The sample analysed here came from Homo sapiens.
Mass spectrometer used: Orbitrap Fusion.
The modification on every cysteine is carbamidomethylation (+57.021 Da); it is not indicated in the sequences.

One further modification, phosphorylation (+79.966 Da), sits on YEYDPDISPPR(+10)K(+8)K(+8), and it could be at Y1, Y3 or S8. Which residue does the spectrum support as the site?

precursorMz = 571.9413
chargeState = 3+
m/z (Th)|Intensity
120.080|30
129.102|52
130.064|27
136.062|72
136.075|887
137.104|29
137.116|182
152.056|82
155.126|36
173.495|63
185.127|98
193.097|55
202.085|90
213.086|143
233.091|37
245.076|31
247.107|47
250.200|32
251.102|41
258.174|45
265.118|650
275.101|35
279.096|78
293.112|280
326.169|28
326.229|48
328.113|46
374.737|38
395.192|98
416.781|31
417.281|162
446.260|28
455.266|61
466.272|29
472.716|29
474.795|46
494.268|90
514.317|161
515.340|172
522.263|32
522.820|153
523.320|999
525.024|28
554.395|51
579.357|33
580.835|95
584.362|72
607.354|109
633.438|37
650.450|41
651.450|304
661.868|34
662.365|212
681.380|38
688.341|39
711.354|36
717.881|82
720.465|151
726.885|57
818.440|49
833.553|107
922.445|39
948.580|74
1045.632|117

S8 accounts for y7²⁺ at 466.272 and y6 at 818.440, which Y3 cannot do. On the basis of b2 at 293.112, y11²⁺ at 711.354 and y6 at 818.440, the site that fits is S8, not Y1. Assigned site S8: YEYDPDIS(ph)PPR(+10)K(+8)K(+8).

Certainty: firm
Interpreted peaks: 136.075 = imm. Y; 137.116 = y1-H2O; 155.126 = y1; 213.086 = int. DP; 251.102 = int. YD-CO; 265.118 = a2; 275.101 = b2-H2O; 279.096 = int. YD; 293.112 = b2; 326.169 = int. PDI; 326.229 = y5²⁺; 328.113 = int. DPD; 417.281 = y7-H3PO4²⁺; 466.272 = y7²⁺; 474.795 = y8-H3PO4²⁺; 523.320 = y9-H3PO4²⁺; 554.395 = y4; 580.835 = y10-H3PO4²⁺; 651.450 = y5; 662.365 = y11-H3PO4²⁺; 711.354 = y11²⁺; 720.465 = y6-H3PO4; 726.885 = y12-H3PO4²⁺; 818.440 = y6; 833.553 = y7-H3PO4; 948.580 = y8-H3PO4; 1045.632 = y9-H3PO4